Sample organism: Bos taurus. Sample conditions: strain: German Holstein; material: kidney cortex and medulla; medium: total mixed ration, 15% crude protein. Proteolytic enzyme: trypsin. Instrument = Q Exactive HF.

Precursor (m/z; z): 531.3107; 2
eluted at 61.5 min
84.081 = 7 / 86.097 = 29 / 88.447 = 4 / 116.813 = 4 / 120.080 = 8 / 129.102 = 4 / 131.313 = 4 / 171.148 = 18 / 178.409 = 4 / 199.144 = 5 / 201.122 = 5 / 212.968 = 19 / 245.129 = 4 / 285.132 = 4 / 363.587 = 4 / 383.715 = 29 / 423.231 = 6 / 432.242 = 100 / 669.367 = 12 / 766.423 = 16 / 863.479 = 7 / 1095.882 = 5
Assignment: VVPPFVFTR
Chance of being right: 0.99
Modified residues: none | Elemental formula: C53H80N12O11 | Calculated mass: 1060.6070 Da | Mass error: -0.1 ppm | Explained intensity: 69% | Bonds covered: 4 of 8 | Protein match: Tumor suppressor 2, mitochondrial calcium regulator (TUSC2, A0AAF6YGN5) | Protein positions: 39-47 | Species: Bos taurus | Precursor neutral mass: 1060.607 Da
Marked peaks: 423.23 = y3; 669.37 = y5; 766.42 = y6; 383.72 = y6^2; 863.48 = y7; 432.24 = y7^2; 199.14 = b2; 171.15 = a2; 245.13 = internal-PF; 120.08 = immonium F